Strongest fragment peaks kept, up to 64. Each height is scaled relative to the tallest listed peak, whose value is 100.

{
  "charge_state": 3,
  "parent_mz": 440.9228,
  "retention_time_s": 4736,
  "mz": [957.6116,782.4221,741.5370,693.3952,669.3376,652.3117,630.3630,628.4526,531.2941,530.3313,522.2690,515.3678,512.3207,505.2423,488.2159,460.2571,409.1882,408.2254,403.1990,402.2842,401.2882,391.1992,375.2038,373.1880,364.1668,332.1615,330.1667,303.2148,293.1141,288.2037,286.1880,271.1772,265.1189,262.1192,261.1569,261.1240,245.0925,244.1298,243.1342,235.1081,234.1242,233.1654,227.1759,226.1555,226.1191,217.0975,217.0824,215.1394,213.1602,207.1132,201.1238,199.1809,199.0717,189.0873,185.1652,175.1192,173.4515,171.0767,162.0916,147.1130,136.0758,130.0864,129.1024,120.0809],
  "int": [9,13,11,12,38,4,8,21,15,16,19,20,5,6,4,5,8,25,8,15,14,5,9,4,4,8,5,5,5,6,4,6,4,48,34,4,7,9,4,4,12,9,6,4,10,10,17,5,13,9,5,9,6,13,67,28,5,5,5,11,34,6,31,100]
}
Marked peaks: 120.0809 imm(F); 175.1192 y1; 207.1132 a2; 217.0975 b2-H2O; 235.1081 b2; 286.1880 y2-NH3; 303.2148 y2; 330.1667 internal SEL; 402.2842 y3; 515.3678 y4; 628.4526 y5; 741.5370 y6; 957.6116 y8
Likeliest peptide: FSESELLIVKR
Estimated confidence: 99%
Modifications: none
Elemental formula: C60H101N15O18
Calculated mass: 1319.7449 Da
Precursor error: +1.3 ppm
Matched intensity: 28%
Backbone bonds with an ion: 8 of 10
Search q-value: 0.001
Taxon: Fusobacterium nucleatum
Neutral mass: 1319.747 Da
Order taken from the database: F1-S2, S4-E5

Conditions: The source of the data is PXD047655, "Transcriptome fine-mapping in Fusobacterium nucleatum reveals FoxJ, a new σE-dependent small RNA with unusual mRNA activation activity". This one is from Fusobacterium nucleatum subsp. nucleatum ATCC 23726. Recorded for this sample: strain: ATCC 23726; material: cells; genome: NZ_CP028109.1. The digest was prepared with trypsin. The instrument was Orbitrap Fusion, and the fragmentation method was HCD.